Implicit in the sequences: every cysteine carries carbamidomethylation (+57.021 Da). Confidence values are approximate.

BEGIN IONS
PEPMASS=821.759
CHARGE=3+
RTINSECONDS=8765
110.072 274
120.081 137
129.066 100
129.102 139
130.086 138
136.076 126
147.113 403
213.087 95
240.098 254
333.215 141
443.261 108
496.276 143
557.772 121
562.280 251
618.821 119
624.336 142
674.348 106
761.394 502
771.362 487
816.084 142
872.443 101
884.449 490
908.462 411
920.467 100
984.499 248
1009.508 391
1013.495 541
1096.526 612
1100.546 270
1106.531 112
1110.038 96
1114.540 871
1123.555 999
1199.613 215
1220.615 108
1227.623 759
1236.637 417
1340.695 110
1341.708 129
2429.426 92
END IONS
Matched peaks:
147.11 → y1
333.22 → y3
496.28 → y4
624.34 → y5
761.39 → y6
908.46 → y7
1009.51 → y8
1123.56 → y9
562.28 → y9++
1236.64 → y10
618.82 → y10++
771.36 → b6
884.45 → b7
1013.50 → b8
1114.54 → b9
557.77 → b9++
1227.62 → b10
1340.70 → b11
920.47 → b15++
984.50 → b16++
129.10 → y1-H2O
130.09 → y1-NH3
1106.53 → y9-NH3
1096.53 → b9-H2O
1100.55 → b18-H2O++
816.08 → p-NH3+++
110.07 → Imm-H
120.08 → Imm-F
136.08 → Imm-Y
1341.71 → b11 isotope
Likeliest peptide: (carb)-SQLERNIETIINTFHQYSVK
Est. probability: 98%
Calculated mass: 2462.2554 Da
Share of listed intensity explained: 88%
Bonds covered: 13 of 19
From protein: Protein S100-A9 (S100A9, P06702)
Observed mass: 2462.255 Da

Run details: Derived from Homo sapiens. Sample conditions: material: stimulated saliva; extract: LysC and trypsin digest; method: nano-LC C18 reversed phase, Q Exactive HF, top12 DDA HCD. MS/MS fragmentation: HCD.